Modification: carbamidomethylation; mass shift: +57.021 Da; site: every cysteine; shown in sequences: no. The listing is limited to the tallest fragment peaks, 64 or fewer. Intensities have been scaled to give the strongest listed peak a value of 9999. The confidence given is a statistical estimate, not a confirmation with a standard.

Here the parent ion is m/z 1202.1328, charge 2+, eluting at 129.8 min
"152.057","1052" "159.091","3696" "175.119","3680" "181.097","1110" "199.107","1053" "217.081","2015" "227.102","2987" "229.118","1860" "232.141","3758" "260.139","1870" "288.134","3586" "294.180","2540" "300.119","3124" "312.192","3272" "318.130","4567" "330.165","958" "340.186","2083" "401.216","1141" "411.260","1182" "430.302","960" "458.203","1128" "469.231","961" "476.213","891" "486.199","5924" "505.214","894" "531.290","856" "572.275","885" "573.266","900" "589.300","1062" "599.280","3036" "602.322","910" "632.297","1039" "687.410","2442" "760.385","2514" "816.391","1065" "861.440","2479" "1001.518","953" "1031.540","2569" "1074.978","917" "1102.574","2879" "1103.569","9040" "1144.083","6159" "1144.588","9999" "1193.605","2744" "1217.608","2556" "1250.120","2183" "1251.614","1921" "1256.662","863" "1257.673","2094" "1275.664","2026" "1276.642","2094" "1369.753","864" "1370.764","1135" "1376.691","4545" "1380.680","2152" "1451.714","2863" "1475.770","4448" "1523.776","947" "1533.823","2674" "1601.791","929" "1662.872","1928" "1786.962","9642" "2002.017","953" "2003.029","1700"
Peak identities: 159.091 [imm W] | 217.081 [b2] | 294.180 [internal LPT-18] | 300.119 [b3-18] | 312.192 [internal LPT] | 318.130 [b3] | 401.216 [internal TWL] | 411.260 [internal PTLV] | 430.302 [y4] | 486.199 [b4-18] | 599.280 [b5-18] | 861.440 [y8-17] | 1103.569 [y10] | 1193.605 [precursor-17^2] | 1275.664 [y12] | 1376.691 [y13] | 1475.770 [y14] | 1786.962 [y17]
Likeliest peptide: SETWLPTLVTATPQEGFDLAVK
Certainty: 0.90
PTMs: none
Bond coverage: 8 of 21
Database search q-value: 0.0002

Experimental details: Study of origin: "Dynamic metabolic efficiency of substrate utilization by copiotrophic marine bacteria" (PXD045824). Organisms in this study: Alteromonas macleodii and Ruegeria pomeroyi DSS-3. Recorded for this sample: strain: DSS-3; material: cells; medium: glucose + acetate. Enzyme used for proteolysis: trypsin. Measured on Orbitrap Fusion.